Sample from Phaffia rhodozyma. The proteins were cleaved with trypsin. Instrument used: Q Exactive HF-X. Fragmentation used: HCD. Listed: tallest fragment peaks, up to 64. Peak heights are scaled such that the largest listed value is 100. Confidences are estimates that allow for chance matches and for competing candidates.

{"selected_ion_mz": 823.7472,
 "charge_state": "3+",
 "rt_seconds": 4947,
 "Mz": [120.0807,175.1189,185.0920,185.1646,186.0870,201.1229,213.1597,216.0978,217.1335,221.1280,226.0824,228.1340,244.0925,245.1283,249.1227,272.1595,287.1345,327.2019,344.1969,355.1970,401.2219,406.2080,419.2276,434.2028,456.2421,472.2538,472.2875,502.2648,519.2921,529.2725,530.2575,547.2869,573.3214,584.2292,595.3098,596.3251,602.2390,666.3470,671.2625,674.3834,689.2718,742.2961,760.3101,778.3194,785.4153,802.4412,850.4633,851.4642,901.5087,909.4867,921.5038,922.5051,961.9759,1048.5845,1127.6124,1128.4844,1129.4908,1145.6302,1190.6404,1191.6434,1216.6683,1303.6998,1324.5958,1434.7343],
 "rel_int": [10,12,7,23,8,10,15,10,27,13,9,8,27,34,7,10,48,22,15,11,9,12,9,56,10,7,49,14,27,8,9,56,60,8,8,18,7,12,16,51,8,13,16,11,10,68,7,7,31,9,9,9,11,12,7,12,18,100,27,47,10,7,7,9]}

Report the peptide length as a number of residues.
24 amino acid residues.

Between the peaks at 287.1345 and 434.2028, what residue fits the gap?
The gap comes to 147.0683. The residue that fits is phenylalanine (F), residue mass 147.0684.

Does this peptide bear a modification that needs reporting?
None.

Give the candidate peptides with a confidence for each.
TGQFIPSSSSSSSAPFVQTTPLSR (99%)

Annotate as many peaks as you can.
120.08 F immonium | 175.12 y1 | 185.09 int. PS | 186.09 int. GQ | 201.12 int. LS | 217.13 int. PF-CO | 228.13 y4-NH3 2+ | 245.13 int. PF | 287.13 b3 | 344.20 int. PFV | 406.21 a4 | 434.20 b4 | 472.25 int. PFVQ | 472.29 y4 | 519.29 a5 | 529.27 b5-H2O | 530.26 b5-NH3 | 547.29 b5 | 573.32 y10 2+ | 674.38 y6 | 785.42 y7-NH3 | 802.44 y7 | 901.51 y8 | 961.98 y19 2+ | 1048.58 y9 | 1127.61 y10-H2O | 1145.63 y10 | 1216.67 y11 | 1303.70 y12 | 1324.60 b14

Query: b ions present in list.
b3, b4, b5 and b14.

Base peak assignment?
The ion at m/z 1145.6302 is y10, corresponding to the last 10 residues (PFVQTTPLSR), charge 1+.